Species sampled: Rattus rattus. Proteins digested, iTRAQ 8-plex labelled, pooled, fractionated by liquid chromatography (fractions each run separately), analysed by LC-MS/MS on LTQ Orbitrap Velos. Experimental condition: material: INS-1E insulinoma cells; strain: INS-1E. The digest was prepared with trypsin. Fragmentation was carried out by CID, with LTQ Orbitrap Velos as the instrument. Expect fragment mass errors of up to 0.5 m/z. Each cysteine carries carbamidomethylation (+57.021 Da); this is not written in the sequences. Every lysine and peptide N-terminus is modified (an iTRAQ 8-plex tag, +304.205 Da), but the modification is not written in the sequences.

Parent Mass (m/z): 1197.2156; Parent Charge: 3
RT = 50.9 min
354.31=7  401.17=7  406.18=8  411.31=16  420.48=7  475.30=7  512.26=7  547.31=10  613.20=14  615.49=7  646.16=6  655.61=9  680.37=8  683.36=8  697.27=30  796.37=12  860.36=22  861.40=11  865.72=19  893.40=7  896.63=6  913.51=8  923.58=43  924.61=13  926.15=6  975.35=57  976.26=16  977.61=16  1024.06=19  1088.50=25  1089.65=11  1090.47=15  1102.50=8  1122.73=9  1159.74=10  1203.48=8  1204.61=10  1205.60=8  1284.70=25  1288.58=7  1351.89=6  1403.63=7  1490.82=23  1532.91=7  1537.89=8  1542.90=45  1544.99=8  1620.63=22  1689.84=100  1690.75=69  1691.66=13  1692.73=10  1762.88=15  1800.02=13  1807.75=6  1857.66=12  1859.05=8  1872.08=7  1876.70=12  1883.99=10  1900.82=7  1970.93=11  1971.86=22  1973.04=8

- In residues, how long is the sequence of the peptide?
  Peptide length = 27 residues.

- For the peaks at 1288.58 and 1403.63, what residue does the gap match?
  The spacing of 115.05 matches aspartate (D), whose residue mass is 115.03.

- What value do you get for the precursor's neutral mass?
  Taking the proton mass 1.00728 off the m/z and then multiplying by 3 gives 3588.625 Da.

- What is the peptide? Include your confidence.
  1. NVEFEPTYEEFPALESDSLLDYSCM(+15.99)QR (prob. 0.99)

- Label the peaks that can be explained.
  * 680.37 = y5-NH3+
* 697.27 = y5+
* 860.36 = y6+
* 861.40 = y6+ M+1
* 893.40 = y15-H2O++
* 923.58 = b5+
* 924.61 = b5+ M+1
* 975.35 = y7+
* 976.26 = y7+ M+1
* 1088.50 = y8+
* 1089.65 = y8+ M+1
* 1284.70 = b8+
* 1288.58 = y10+
* 1403.63 = y11+
* 1490.82 = b23++ or y12+
* 1542.90 = b10+
* 1689.84 = b11+
* 1690.75 = b11+ M+1
* 1900.82 = y16+
* 1970.93 = b14+

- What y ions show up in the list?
  y5, y6, y7, y8, y10, y11 and y16.

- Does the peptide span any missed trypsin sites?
  No missed sites.

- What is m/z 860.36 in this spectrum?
  m/z 860.36 = y6+; the last 6 residues (YSCMQR), charge 1+.

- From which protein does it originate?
  V-type proton ATPase subunit a (Atp6v0a2, Q2I6B1, Rattus norvegicus), residues 142 to 168; the same sequence is also encoded elsewhere (other genes: 3).